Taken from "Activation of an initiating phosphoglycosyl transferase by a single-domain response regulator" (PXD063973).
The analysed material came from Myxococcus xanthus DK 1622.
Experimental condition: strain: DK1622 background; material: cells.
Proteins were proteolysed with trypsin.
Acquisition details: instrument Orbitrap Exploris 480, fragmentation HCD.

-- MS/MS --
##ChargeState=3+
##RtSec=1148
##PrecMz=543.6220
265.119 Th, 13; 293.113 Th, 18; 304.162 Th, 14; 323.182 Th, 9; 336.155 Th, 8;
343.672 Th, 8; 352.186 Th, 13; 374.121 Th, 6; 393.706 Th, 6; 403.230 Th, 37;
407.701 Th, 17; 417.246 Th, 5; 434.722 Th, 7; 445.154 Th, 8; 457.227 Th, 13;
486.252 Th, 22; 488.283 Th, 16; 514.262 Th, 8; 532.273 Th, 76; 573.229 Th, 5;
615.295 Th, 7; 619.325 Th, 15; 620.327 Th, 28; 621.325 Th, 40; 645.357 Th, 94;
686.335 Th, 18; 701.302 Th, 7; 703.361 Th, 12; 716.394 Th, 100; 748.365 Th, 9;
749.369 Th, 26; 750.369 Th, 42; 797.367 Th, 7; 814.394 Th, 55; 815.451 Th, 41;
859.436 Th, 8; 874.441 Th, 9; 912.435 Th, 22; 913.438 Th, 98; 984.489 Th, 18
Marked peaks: y(2) (304.162) | y(5)(2+) (323.182) | b(6)(2+) (343.672) | int(DEE) (374.121) | y(3) (403.230) | b(7)(2+) (407.701) | int(DEEA) (445.154) | b(4) (486.252) | y(4)-18 (514.262) | y(4) (532.273) | b(5) (615.295) | y(5) (645.357) | b(6) (686.335) | y(6) (716.394) | b(7)-17 (797.367) | b(7) (814.394)
Call: LKDEEAQVALEVER
Certainty: very high, 99%
Modified residues: none; Calculated mass: 1627.8417 Da; Bonds covered: 9 of 13; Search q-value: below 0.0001; Protein: FliJ family protein (MXAN_2443, Q1D9L0); Protein positions: 83-96; Neutral mass: 1627.844 Da; Order taken from the database: L1-E4, E13-R14
Looks chimeric with: TAYEMALER [z=2] - b(3) (336.155) | y(3) (417.246) | y(4) (488.283) | y(5) (619.325) | y(6) (748.365)